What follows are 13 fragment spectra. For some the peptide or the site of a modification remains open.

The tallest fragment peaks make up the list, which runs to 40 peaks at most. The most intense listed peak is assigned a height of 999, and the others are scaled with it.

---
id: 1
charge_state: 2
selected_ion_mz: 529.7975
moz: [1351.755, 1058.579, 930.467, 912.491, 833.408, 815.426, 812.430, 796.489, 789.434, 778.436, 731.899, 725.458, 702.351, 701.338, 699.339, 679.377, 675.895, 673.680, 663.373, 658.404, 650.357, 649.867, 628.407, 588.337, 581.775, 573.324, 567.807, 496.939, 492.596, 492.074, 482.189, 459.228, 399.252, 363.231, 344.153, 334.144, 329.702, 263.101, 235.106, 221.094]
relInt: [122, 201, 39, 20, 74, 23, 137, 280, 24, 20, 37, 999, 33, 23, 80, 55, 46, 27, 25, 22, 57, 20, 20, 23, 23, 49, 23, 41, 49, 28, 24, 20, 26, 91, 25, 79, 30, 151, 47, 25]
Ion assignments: y6 (725.458) | y7 (796.489) | b2 (263.101) | y6²⁺ (363.231) | b3 (334.144) | a2 (235.106) | b6 (702.351) | y5 (628.407) | b8 (912.491)
Sequences that fit:
1. DFAPGK[hydroxyisobutyryl]PLK (probable, 85%)
PTMs: hydroxyisobutyrylation on K6
Elemental formula: C50H79N11O14
Share of listed intensity explained: 55%
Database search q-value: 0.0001

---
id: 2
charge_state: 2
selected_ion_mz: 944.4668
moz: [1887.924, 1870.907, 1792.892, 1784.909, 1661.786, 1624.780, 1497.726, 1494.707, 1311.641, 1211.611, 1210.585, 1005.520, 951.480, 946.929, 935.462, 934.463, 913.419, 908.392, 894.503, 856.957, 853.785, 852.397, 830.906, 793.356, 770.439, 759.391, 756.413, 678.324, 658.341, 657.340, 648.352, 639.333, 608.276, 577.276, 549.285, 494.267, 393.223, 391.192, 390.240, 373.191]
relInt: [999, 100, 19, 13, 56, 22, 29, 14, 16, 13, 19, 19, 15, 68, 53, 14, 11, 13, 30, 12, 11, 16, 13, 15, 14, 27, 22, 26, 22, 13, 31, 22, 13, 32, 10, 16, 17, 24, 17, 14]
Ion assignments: precursor (1887.924) | precursor-H2O²⁺ (935.462) | b4 (577.276) | y7 (894.503) | y13 (1497.726) | b5 (678.324) | b3 (391.192) | y11 (1210.585) | y3 (393.223) | y12 (1311.641) | y4 (494.267) | b6 (793.356) | b3-H2O (373.191) | y14²⁺ (830.906) | a4 (549.285)
Sequences that fit:
1. NLYWTDGGSK[hydroxyisobutyryl]SVTVM[Oxidation]K (probable, 90%)
PTMs: hydroxyisobutyrylation on K10 and oxidation on M15
Elemental formula: C83H130N20O28S
Share of listed intensity explained: 69%
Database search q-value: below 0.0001

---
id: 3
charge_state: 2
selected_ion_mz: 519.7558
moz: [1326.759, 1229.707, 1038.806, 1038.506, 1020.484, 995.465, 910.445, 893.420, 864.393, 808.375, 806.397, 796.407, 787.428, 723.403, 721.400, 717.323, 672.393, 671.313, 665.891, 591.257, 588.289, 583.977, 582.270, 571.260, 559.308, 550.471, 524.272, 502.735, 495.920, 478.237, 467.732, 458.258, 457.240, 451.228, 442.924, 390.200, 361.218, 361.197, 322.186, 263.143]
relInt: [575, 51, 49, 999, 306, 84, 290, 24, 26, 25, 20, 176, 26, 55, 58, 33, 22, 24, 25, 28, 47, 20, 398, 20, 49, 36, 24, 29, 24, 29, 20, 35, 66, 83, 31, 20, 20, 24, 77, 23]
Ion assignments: precursor (1038.506) | y4 (582.270) | y6 (910.445) | y5 (796.407) | y3 (451.228) | y2 (322.186) | b4 (457.240) | b6 (717.323) | b7 (864.393) | y6-NH3 (893.420) | b5-NH3 (571.260)
Sequences that fit:
1. GANK[hydroxyisobutyryl]MEFR (probable, 90%)
PTMs: hydroxyisobutyrylation on K4
Elemental formula: C44H71N13O14S
Share of listed intensity explained: 55%
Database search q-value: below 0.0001

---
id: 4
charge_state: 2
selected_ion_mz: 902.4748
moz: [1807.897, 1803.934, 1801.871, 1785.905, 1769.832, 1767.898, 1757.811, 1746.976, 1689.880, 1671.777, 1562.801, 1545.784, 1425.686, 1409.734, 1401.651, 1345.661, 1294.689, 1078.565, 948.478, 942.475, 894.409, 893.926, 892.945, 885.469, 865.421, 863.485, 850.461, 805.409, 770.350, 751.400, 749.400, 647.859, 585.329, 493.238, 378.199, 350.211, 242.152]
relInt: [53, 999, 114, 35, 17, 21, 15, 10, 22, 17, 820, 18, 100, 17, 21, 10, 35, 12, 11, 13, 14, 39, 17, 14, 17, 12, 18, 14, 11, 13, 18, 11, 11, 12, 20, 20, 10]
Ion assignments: y13 (1562.801) | y10 (1294.689) | y13-NH3 (1545.784) | y5 (749.400) | b9 (942.475) | b5-NH3 (493.238) | b2 (242.152)
Sequences that fit:
1. IQPGNPSFTLSLK[hydroxyisobutyryl]C[Carbamidomethyl]R (outside chance, 35%)

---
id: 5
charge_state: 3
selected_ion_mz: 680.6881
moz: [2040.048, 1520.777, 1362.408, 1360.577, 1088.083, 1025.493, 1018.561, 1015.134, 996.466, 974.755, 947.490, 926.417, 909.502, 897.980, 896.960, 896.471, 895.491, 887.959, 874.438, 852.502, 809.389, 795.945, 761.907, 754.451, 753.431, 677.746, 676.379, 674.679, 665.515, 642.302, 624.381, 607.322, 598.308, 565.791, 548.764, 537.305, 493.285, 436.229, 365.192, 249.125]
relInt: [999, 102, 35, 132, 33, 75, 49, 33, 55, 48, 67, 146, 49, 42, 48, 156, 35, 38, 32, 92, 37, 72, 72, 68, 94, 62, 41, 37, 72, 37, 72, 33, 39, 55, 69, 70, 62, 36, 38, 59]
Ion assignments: precursor (2040.048) | y14²⁺ (896.471) | b7 (926.417) | y12 (1520.777) | y6 (753.431) | y7 (852.502) | b8 (1025.493) | y5 (624.381) | b15²⁺ (947.490) | b2 (249.125) | y14-NH3²⁺ (887.959) | int(LNH) (365.192) | precursor-H2O³⁺ (674.679)
Sequences that fit:
1. FTGK[hydroxyisobutyryl]YQDVYVELNHIK (uncertain, 60%)

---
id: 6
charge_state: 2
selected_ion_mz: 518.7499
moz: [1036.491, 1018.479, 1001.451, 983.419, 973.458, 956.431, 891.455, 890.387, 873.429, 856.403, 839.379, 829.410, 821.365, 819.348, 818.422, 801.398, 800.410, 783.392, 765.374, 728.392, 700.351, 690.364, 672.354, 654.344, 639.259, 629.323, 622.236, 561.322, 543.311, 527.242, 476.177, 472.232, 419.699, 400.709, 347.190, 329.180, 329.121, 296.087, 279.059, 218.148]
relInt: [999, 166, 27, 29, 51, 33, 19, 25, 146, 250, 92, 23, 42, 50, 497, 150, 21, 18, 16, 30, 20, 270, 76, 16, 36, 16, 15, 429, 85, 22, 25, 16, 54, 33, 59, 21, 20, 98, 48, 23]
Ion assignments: precursor (1036.491) | y4 (561.322) | y5 (690.364) | y4-H2O (543.311) | y5-H2O (672.354) | b4 (476.177) | b7 (890.387)
Sequences that fit:
1. QAM[Oxidation]EEAK[hydroxyisobutyryl]K (outside chance, 20%)
2. QAM[Oxidation]EEAKK[hydroxyisobutyryl] (outside chance, 5%)

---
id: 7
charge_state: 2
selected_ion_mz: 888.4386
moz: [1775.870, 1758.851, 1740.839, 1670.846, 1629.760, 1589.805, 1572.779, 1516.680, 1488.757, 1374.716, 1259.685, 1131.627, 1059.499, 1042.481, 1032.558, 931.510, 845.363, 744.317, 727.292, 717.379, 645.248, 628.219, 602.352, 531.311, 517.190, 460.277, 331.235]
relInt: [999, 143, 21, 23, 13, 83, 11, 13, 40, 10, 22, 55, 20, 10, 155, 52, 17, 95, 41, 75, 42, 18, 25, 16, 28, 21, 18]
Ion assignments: precursor (1775.870) | y9 (1032.558) | b7 (744.317) | y14 (1589.805) | y7 (717.379) | y10 (1131.627) | y8 (931.510) | b6 (645.248) | b7-NH3 (727.292) | y13 (1488.757) | b5 (517.190) | y6 (602.352) | y11 (1259.685) | y4 (460.277) | b9 (1059.499) | b6-NH3 (628.219) | y3 (331.235) | b8 (845.363) | y5 (531.311) | b15 (1629.760) | b14 (1516.680) | y14-NH3 (1572.779) | y12 (1374.716)
Sequences that fit:
1. DATNDQVTK[hydroxyisobutyryl]DAAEAIK (probable, 90%)
PTMs: hydroxyisobutyrylation on K9
Elemental formula: C73H122N20O31
Share of listed intensity explained: 90%
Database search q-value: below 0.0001

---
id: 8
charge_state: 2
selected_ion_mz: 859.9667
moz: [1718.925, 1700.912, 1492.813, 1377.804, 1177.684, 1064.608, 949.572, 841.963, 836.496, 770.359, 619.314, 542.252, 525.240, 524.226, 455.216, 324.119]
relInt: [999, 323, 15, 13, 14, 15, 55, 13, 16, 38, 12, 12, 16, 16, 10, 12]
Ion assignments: precursor (1718.925) | y7 (949.572) | b7 (770.359) | y6 (836.496) | y12 (1492.813) | y8 (1064.608) | y9 (1177.684) | y11 (1377.804) | b5 (542.252) | b3-H2O (324.119) | b4 (455.216)
Sequences that fit:
1. EPDLSLDIKEK[hydroxyisobutyryl]FAK (outside chance, 20%)
2. EPDLSLDIK[hydroxyisobutyryl]EKFAK (outside chance, 20%)

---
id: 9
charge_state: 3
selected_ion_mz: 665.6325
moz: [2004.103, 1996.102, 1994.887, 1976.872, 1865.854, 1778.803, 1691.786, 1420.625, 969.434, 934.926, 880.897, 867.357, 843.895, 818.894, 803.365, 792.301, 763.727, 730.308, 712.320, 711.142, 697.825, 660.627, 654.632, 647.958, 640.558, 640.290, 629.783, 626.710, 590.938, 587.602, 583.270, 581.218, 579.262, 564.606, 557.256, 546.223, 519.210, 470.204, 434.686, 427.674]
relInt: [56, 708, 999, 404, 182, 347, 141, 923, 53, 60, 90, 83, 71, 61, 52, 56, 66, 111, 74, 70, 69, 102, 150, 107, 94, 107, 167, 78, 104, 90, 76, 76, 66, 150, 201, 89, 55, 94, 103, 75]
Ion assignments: precursor (1994.887) | y12 (1420.625) | y15 (1778.803) | b5-H2O (557.256) | y16 (1865.854) | y14 (1691.786) | y6 (730.308) | y15-H2O²⁺ (880.897) | y7 (867.357) | y5 (583.270) | b8-NH3 (969.434) | y7-CH4SO (803.365)
Sequences that fit:
1. ESSGK[hydroxyisobutyryl]YTFAAHM[Oxidation]DGTYK (uncertain, 40%)

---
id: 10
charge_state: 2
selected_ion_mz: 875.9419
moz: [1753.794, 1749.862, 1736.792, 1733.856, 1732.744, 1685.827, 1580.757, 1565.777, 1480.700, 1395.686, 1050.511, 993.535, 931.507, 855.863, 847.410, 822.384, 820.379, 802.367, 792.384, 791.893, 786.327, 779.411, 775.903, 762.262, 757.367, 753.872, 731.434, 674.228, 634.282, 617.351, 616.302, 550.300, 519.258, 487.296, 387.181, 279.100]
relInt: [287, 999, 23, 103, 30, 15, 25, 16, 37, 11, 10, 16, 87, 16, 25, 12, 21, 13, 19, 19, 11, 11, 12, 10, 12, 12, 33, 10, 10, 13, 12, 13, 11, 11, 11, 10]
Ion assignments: y8 (931.507) | y6 (731.434) | y14 (1580.757) | b8 (820.379) | a8 (792.384) | b8-H2O (802.367) | y10-H2O²⁺ (550.300) | b5 (519.258) | y12 (1395.686) | b6 (634.282)
Sequences that fit:
1. AVANYDSVEAGEK[Carboxymethyl]LVK (outside chance, 35%)

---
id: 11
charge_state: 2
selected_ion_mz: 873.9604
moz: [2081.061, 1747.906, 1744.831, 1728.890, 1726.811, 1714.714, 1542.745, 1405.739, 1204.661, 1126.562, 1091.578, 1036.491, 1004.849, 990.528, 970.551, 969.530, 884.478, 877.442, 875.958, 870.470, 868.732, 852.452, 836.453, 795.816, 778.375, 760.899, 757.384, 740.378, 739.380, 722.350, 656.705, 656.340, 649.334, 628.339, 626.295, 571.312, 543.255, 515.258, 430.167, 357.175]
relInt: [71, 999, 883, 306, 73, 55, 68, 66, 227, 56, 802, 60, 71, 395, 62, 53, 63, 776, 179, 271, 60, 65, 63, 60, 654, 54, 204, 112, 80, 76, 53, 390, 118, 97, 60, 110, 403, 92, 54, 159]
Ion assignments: y8 (1091.578) | y6 (877.442) | y5 (778.375) | b4 (543.255) | y7 (990.528) | b5 (656.340) | b7 (870.470) | y9 (1204.661) | b6 (757.384) | b3 (357.175) | y4 (649.334) | a4 (515.258) | b6-H2O (739.380) | b7-H2O (852.452) | b8 (969.530)
Sequences that fit:
1. INEWLTLVEK[hydroxyisobutyryl]EMR (probable, 90%)
PTMs: hydroxyisobutyrylation on K10
Elemental formula: C78H127N19O24S
Share of listed intensity explained: 55%
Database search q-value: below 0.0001

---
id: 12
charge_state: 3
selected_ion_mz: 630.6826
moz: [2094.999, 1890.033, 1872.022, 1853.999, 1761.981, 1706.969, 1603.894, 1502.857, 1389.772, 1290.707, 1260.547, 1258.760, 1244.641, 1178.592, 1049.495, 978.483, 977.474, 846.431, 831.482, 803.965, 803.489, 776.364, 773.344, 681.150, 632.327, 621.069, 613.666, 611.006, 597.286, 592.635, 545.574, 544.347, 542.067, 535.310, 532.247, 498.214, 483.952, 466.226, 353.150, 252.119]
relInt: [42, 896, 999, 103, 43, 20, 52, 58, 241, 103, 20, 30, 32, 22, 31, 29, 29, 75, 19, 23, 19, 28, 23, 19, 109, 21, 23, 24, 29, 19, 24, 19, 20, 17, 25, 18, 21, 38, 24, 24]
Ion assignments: precursor (1890.033) | y11 (1389.772) | y10 (1290.707) | y12 (1502.857) | y13 (1603.894) | y15 (1761.981) | b10-H2O (1178.592) | y7 (831.482) | y13³⁺ (535.310)
Sequences that fit:
1. QGTTLVMNK[hydroxyisobutyryl]HVGHLLR (outside chance, 35%)

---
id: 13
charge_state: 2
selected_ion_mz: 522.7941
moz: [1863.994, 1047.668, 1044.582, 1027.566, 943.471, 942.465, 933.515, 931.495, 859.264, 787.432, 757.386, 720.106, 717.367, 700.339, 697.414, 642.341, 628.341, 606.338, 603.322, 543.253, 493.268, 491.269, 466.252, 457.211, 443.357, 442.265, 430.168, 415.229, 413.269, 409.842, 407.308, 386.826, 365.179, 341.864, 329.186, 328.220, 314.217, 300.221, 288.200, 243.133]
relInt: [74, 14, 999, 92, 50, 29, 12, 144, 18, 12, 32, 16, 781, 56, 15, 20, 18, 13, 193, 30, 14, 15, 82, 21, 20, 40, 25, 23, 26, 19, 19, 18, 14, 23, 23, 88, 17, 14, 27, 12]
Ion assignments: precursor (1044.582) | y5 (717.367) | y4 (603.322) | y6 (931.495) | b2 (328.220) | y6²⁺ (466.252) | y5-NH3 (700.339) | b3 (442.265) | b5 (757.386) | int(NWEI) (543.253) | y2 (288.200) | int(NWE) (430.168) | b4 (628.341) | int(EI) (243.133)
Sequences that fit:
1. LK[hydroxyisobutyryl]NWEIR (probable, 90%)
PTMs: hydroxyisobutyrylation on K2
Elemental formula: C48H77N13O13
Share of listed intensity explained: 80%
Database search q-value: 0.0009

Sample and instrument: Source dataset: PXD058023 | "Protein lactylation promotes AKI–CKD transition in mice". Sample origin: Mus musculus. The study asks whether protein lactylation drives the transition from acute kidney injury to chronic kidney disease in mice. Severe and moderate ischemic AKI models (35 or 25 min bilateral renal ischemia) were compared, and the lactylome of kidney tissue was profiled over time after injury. The protein sample was treated with trypsin for digestion. Acquisition instrument: timsTOF Pro. Fragments with a clear isotope pattern were recalculated as singly charged ions.